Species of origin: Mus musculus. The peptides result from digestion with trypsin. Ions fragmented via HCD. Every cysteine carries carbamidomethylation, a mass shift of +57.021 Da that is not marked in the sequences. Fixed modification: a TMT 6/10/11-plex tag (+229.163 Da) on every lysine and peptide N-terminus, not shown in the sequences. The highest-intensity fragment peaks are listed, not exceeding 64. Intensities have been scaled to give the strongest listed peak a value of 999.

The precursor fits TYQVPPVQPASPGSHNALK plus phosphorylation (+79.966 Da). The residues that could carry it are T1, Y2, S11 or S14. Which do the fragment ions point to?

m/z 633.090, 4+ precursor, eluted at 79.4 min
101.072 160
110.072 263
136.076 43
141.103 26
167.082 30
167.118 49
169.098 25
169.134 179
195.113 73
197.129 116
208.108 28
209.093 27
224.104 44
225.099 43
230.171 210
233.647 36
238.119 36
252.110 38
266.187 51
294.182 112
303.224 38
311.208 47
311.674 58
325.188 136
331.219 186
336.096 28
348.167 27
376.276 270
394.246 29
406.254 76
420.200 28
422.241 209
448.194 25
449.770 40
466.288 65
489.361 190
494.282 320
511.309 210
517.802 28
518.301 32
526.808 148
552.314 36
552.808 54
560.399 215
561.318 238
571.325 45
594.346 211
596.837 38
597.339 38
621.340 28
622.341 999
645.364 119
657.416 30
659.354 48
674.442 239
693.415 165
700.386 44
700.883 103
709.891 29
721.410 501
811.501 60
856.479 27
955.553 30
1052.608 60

Agreement with y6²⁺ at 449.770, y8²⁺ at 526.808 and y8 at 1052.608 is found for S11 but not for S14. For b2 at 494.282, b3 at 622.341 and b4 at 721.410, S11 gives a match and placement on Y2 gives none. The assignment to S11 agrees with b2 at 494.282, b3 at 622.341 and b4 at 721.410, while the assignment to T1 does not. The peptide is TYQVPPVQPAS[Phospho]PGSHNALK; the site is S11.

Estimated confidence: very high
Fragment matches: 101.07 imm. Q, 110.07 imm. H, 136.08 imm. Y, 141.10 internal-PA-CO, 167.12 internal-PP-CO, 169.10 internal-PA, 169.13 internal-VP-CO, 195.11 internal-PP, 197.13 internal-VP, 225.10 internal-SH, 230.17 intact tag, 252.11 internal-HN, 294.18 internal-VPP, 303.22 a1, 325.19 internal-QVP, 331.22 b1, 336.10 internal-PAS[Phospho], 376.28 y1, 406.25 y5²⁺, 422.24 internal-QVPP, 449.77 y6²⁺, 466.29 a2, 489.36 y2, 494.28 b2, 517.80 y8-H2O²⁺, 518.30 y8-H2O²⁺ isotope, 526.81 y8²⁺, 560.40 y3, 561.32 y9-H3PO4²⁺, 594.35 a3, 596.84 y10-H3PO4²⁺, 597.34 y10-H3PO4²⁺ isotope, 622.34 b3, 645.36 y11-H3PO4²⁺, 657.42 y4-NH3, 674.44 y4, 693.42 a4, 721.41 b4, 811.50 y5, 955.55 y7, 1052.61 y8